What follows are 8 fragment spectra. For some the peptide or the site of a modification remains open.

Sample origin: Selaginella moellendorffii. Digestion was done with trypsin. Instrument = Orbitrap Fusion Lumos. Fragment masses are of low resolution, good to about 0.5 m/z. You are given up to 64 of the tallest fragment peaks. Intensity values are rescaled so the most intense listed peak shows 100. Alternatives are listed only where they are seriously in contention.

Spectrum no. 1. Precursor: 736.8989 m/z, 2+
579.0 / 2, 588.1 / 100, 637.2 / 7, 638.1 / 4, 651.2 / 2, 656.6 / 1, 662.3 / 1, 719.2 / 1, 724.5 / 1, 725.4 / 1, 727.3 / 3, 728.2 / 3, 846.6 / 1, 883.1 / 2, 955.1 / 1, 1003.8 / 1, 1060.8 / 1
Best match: MIVEGVEDVVGLGR (confidence 25%)
Peak annotations:
579.0 / 2 <n/a>, 588.1 / 100 <n/a>, 637.2 / 7 <n/a>, 638.1 / 4 <n/a>, 651.2 / 2 <n/a>, 656.6 / 1 <n/a>, 662.3 / 1 <n/a>, 719.2 / 1 <n/a>, 724.5 / 1 <n/a>, 725.4 / 1 <n/a>, 727.3 / 3 <n/a>, 728.2 / 3 <precursor-H2O(2+)>, 846.6 / 1 <n/a>, 883.1 / 2 <n/a>, 955.1 / 1 <n/a>, 1003.8 / 1 <n/a>, 1060.8 / 1 <n/a>

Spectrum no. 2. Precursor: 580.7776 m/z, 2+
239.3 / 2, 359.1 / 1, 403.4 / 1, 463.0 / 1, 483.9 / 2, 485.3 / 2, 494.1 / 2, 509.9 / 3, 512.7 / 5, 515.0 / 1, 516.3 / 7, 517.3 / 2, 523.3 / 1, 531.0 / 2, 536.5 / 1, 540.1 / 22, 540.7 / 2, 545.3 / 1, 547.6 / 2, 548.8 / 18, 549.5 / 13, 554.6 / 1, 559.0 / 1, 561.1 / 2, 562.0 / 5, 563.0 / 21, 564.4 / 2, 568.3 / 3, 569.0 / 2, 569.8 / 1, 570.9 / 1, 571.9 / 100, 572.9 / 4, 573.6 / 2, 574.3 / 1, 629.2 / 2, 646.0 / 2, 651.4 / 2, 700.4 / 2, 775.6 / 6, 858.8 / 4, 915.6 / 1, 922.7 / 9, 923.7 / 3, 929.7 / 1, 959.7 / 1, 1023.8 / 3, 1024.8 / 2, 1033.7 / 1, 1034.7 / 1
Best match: HTM[Oxidation]SINSQAR (confidence 60%)
Peak annotations:
239.3 / 2 <b2>, 359.1 / 1 <n/a>, 403.4 / 1 <n/a>, 463.0 / 1 <n/a>, 483.9 / 2 <n/a>, 485.3 / 2 <n/a>, 494.1 / 2 <n/a>, 509.9 / 3 <n/a>, 512.7 / 5 <y9(2+)>, 515.0 / 1 <n/a>, 516.3 / 7 <n/a>, 517.3 / 2 <n/a>, 523.3 / 1 <n/a>, 531.0 / 2 <n/a>, 536.5 / 1 <n/a>, 540.1 / 22 <n/a>, 540.7 / 2 <n/a>, 545.3 / 1 <n/a>, 547.6 / 2 <n/a>, 548.8 / 18 <n/a>, 549.5 / 13 <n/a>, 554.6 / 1 <n/a>, 559.0 / 1 <n/a>, 561.1 / 2 <n/a>, 562.0 / 5 <n/a>, 563.0 / 21 <n/a>, 564.4 / 2 <n/a>, 568.3 / 3 <b5-H2O>, 569.0 / 2 <n/a>, 569.8 / 1 <n/a>, 570.9 / 1 <n/a>, 571.9 / 100 <precursor-H2O(2+)>, 572.9 / 4 <n/a>, 573.6 / 2 <n/a>, 574.3 / 1 <n/a>, 629.2 / 2 <n/a>, 646.0 / 2 <n/a>, 651.4 / 2 <n/a>, 700.4 / 2 <n/a>, 775.6 / 6 <y7>, 858.8 / 4 <n/a>, 915.6 / 1 <n/a>, 922.7 / 9 <y8>, 923.7 / 3 <y8 isotope>, 929.7 / 1 <n/a>, 959.7 / 1 <n/a>, 1023.8 / 3 <y9>, 1024.8 / 2 <y9 isotope>, 1033.7 / 1 <n/a>, 1034.7 / 1 <n/a>

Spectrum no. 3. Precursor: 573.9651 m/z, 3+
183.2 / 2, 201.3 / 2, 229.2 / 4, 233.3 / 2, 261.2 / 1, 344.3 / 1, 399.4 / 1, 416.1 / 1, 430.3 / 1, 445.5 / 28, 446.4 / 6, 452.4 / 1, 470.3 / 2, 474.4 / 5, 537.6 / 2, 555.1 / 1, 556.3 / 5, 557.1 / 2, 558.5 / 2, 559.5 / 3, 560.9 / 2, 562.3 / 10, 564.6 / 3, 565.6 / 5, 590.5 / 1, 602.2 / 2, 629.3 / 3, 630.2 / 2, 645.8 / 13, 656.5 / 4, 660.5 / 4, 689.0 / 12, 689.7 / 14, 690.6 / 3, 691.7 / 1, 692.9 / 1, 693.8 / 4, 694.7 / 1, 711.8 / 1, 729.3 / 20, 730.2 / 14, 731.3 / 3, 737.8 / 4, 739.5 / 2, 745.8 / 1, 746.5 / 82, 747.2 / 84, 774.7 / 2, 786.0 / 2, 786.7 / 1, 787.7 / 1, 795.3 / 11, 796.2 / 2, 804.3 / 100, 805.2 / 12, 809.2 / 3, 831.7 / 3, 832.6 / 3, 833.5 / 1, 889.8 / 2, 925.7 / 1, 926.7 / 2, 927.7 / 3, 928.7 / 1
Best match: LDDSSEWIESLGIKK (confidence 99%)
Theoretical neutral mass: 1718.8727 Da | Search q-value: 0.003 | Stretches of unproven order: W7-L11, G12-K15
Peak annotations:
183.2 / 2 <n/a>, 201.3 / 2 <a2>, 229.2 / 4 <b2>, 233.3 / 2 <n/a>, 261.2 / 1 <n/a>, 344.3 / 1 <n/a>, 399.4 / 1 <n/a>, 416.1 / 1 <n/a>, 430.3 / 1 <n/a>, 445.5 / 28 <y4>, 446.4 / 6 <y4 isotope>, 452.4 / 1 <n/a>, 470.3 / 2 <n/a>, 474.4 / 5 <n/a>, 537.6 / 2 <y9(2+)>, 555.1 / 1 <n/a>, 556.3 / 5 <n/a>, 557.1 / 2 <n/a>, 558.5 / 2 <n/a>, 559.5 / 3 <n/a>, 560.9 / 2 <n/a>, 562.3 / 10 <n/a>, 564.6 / 3 <n/a>, 565.6 / 5 <n/a>, 590.5 / 1 <n/a>, 602.2 / 2 <y10(2+)>, 629.3 / 3 <n/a>, 630.2 / 2 <n/a>, 645.8 / 13 <y11(2+) or y6>, 656.5 / 4 <n/a>, 660.5 / 4 <n/a>, 689.0 / 12 <y12(2+)>, 689.7 / 14 <n/a>, 690.6 / 3 <n/a>, 691.7 / 1 <n/a>, 692.9 / 1 <n/a>, 693.8 / 4 <n/a>, 694.7 / 1 <n/a>, 711.8 / 1 <n/a>, 729.3 / 20 <n/a>, 730.2 / 14 <n/a>, 731.3 / 3 <n/a>, 737.8 / 4 <n/a>, 739.5 / 2 <n/a>, 745.8 / 1 <n/a>, 746.5 / 82 <y13(2+)>, 747.2 / 84 <n/a>, 774.7 / 2 <n/a>, 786.0 / 2 <n/a>, 786.7 / 1 <n/a>, 787.7 / 1 <n/a>, 795.3 / 11 <y14-H2O(2+)>, 796.2 / 2 <n/a>, 804.3 / 100 <y14(2+)>, 805.2 / 12 <n/a>, 809.2 / 3 <n/a>, 831.7 / 3 <n/a>, 832.6 / 3 <n/a>, 833.5 / 1 <n/a>, 889.8 / 2 <n/a>, 925.7 / 1 <n/a>, 926.7 / 2 <n/a>, 927.7 / 3 <n/a>, 928.7 / 1 <n/a>

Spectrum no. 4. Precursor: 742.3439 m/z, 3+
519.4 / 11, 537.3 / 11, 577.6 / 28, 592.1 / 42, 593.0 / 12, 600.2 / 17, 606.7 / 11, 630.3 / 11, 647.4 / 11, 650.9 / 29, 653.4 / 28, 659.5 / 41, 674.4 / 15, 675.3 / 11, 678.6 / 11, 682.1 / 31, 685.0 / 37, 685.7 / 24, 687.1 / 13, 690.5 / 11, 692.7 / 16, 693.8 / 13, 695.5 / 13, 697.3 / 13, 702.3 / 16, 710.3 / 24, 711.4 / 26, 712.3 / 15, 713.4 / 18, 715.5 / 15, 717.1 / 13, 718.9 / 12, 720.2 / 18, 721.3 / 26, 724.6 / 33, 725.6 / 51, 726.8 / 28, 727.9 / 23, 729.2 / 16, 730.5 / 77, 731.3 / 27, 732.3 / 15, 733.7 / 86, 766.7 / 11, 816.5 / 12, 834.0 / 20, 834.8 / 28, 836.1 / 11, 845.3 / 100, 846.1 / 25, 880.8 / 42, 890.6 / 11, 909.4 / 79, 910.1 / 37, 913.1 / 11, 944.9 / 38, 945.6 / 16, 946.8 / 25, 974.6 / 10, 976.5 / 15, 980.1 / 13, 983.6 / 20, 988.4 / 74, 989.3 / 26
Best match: SYSAGAGTDM[Oxidation]DPSSHTLTLAAR (confidence 50%)
Peak annotations:
519.4 / 11 <n/a>, 537.3 / 11 <n/a>, 577.6 / 28 <y11(2+)>, 592.1 / 42 <n/a>, 593.0 / 12 <n/a>, 600.2 / 17 <n/a>, 606.7 / 11 <n/a>, 630.3 / 11 <n/a>, 647.4 / 11 <n/a>, 650.9 / 29 <n/a>, 653.4 / 28 <n/a>, 659.5 / 41 <n/a>, 674.4 / 15 <n/a>, 675.3 / 11 <n/a>, 678.6 / 11 <n/a>, 682.1 / 31 <n/a>, 685.0 / 37 <n/a>, 685.7 / 24 <n/a>, 687.1 / 13 <n/a>, 690.5 / 11 <n/a>, 692.7 / 16 <n/a>, 693.8 / 13 <n/a>, 695.5 / 13 <n/a>, 697.3 / 13 <n/a>, 702.3 / 16 <n/a>, 710.3 / 24 <n/a>, 711.4 / 26 <n/a>, 712.3 / 15 <n/a>, 713.4 / 18 <n/a>, 715.5 / 15 <n/a>, 717.1 / 13 <n/a>, 718.9 / 12 <n/a>, 720.2 / 18 <n/a>, 721.3 / 26 <n/a>, 724.6 / 33 <n/a>, 725.6 / 51 <n/a>, 726.8 / 28 <n/a>, 727.9 / 23 <n/a>, 729.2 / 16 <n/a>, 730.5 / 77 <n/a>, 731.3 / 27 <n/a>, 732.3 / 15 <n/a>, 733.7 / 86 <n/a>, 766.7 / 11 <n/a>, 816.5 / 12 <y15(2+)>, 834.0 / 20 <n/a>, 834.8 / 28 <n/a>, 836.1 / 11 <n/a>, 845.3 / 100 <y16(2+)>, 846.1 / 25 <n/a>, 880.8 / 42 <y17(2+)>, 890.6 / 11 <n/a>, 909.4 / 79 <y18(2+)>, 910.1 / 37 <n/a>, 913.1 / 11 <n/a>, 944.9 / 38 <y19(2+)>, 945.6 / 16 <n/a>, 946.8 / 25 <n/a>, 974.6 / 10 <n/a>, 976.5 / 15 <n/a>, 980.1 / 13 <n/a>, 983.6 / 20 <n/a>, 988.4 / 74 <y20(2+)>, 989.3 / 26 <n/a>

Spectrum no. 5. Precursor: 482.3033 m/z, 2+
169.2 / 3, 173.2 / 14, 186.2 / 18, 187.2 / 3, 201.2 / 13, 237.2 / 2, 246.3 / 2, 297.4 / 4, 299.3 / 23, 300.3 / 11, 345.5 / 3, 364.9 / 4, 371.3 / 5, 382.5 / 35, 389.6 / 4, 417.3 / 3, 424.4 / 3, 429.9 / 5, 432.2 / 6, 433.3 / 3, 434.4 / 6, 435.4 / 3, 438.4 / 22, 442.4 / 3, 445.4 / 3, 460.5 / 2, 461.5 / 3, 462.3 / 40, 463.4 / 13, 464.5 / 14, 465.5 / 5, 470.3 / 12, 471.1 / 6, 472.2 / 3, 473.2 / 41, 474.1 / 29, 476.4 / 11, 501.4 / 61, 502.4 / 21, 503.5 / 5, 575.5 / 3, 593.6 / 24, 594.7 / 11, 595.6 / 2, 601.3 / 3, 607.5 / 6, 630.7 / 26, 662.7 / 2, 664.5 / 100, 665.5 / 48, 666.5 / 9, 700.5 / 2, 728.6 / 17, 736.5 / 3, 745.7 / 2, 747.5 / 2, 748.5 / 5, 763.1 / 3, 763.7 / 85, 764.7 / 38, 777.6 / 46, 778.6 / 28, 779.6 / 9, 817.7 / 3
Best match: TVVAPVLHK (confidence 45%)
Peak annotations:
169.2 / 3 <n/a>, 173.2 / 14 <a2>, 186.2 / 18 <n/a>, 187.2 / 3 <n/a>, 201.2 / 13 <b2>, 237.2 / 2 <n/a>, 246.3 / 2 <n/a>, 297.4 / 4 <n/a>, 299.3 / 23 <n/a>, 300.3 / 11 <n/a>, 345.5 / 3 <n/a>, 364.9 / 4 <n/a>, 371.3 / 5 <b4>, 382.5 / 35 <y7(2+)>, 389.6 / 4 <n/a>, 417.3 / 3 <n/a>, 424.4 / 3 <n/a>, 429.9 / 5 <n/a>, 432.2 / 6 <n/a>, 433.3 / 3 <n/a>, 434.4 / 6 <n/a>, 435.4 / 3 <n/a>, 438.4 / 22 <n/a>, 442.4 / 3 <n/a>, 445.4 / 3 <n/a>, 460.5 / 2 <n/a>, 461.5 / 3 <n/a>, 462.3 / 40 <n/a>, 463.4 / 13 <n/a>, 464.5 / 14 <n/a>, 465.5 / 5 <n/a>, 470.3 / 12 <n/a>, 471.1 / 6 <n/a>, 472.2 / 3 <n/a>, 473.2 / 41 <precursor-H2O(2+)>, 474.1 / 29 <n/a>, 476.4 / 11 <n/a>, 501.4 / 61 <n/a>, 502.4 / 21 <n/a>, 503.5 / 5 <n/a>, 575.5 / 3 <n/a>, 593.6 / 24 <y5>, 594.7 / 11 <y5 isotope>, 595.6 / 2 <n/a>, 601.3 / 3 <n/a>, 607.5 / 6 <n/a>, 630.7 / 26 <n/a>, 662.7 / 2 <b7-H2O>, 664.5 / 100 <y6>, 665.5 / 48 <y6 isotope>, 666.5 / 9 <n/a>, 700.5 / 2 <n/a>, 728.6 / 17 <n/a>, 736.5 / 3 <n/a>, 745.7 / 2 <n/a>, 747.5 / 2 <n/a>, 748.5 / 5 <n/a>, 763.1 / 3 <n/a>, 763.7 / 85 <y7>, 764.7 / 38 <y7 isotope>, 777.6 / 46 <n/a>, 778.6 / 28 <n/a>, 779.6 / 9 <n/a>, 817.7 / 3 <b8>

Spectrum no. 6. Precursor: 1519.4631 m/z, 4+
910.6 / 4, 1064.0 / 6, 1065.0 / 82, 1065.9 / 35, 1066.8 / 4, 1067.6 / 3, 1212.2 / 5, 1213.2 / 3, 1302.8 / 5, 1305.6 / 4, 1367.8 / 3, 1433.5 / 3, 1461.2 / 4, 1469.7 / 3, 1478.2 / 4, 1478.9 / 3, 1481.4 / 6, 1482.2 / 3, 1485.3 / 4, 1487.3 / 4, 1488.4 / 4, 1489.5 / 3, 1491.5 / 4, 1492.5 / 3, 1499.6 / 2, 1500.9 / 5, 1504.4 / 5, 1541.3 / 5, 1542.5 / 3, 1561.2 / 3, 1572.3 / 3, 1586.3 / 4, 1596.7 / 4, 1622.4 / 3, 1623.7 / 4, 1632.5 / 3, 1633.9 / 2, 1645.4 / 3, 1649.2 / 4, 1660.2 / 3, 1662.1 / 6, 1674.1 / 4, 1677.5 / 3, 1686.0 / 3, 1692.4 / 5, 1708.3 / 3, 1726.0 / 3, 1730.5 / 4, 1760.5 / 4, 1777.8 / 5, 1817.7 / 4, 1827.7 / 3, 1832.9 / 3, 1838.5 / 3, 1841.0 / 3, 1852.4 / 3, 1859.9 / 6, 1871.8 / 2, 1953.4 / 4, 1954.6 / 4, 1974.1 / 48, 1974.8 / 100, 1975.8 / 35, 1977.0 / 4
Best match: no confident match

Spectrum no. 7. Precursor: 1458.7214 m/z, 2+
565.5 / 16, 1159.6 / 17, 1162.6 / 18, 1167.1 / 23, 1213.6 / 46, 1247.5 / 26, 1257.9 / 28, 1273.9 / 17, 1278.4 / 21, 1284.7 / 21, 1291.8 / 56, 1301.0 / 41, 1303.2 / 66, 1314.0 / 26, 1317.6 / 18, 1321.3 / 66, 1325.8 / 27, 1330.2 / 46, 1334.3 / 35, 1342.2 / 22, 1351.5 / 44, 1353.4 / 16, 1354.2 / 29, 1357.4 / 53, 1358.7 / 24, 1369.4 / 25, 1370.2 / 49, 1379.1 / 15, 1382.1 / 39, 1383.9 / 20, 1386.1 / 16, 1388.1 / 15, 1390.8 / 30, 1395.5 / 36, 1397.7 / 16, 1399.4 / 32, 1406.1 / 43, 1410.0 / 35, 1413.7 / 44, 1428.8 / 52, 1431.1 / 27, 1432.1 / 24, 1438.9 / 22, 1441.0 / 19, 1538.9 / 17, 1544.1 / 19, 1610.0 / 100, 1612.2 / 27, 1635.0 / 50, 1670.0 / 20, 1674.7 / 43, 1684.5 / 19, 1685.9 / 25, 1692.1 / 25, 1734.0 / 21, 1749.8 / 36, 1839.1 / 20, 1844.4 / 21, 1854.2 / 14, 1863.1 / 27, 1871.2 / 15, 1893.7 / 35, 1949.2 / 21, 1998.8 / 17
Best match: unknown

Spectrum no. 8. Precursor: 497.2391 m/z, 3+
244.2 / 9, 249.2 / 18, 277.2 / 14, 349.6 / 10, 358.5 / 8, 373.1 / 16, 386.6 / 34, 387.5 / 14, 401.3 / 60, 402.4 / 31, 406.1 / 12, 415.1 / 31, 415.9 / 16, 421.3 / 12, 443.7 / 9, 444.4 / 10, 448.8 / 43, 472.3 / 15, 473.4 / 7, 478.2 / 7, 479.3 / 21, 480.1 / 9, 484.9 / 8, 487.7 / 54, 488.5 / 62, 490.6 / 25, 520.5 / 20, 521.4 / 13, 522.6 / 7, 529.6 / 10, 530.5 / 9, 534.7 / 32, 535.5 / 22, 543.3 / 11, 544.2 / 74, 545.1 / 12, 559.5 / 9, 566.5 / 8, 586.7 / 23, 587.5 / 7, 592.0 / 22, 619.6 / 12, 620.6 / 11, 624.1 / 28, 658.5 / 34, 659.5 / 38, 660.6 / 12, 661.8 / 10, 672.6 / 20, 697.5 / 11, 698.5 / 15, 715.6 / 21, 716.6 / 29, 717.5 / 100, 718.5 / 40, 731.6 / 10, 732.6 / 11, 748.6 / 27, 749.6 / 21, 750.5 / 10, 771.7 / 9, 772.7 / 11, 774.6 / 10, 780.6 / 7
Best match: unknown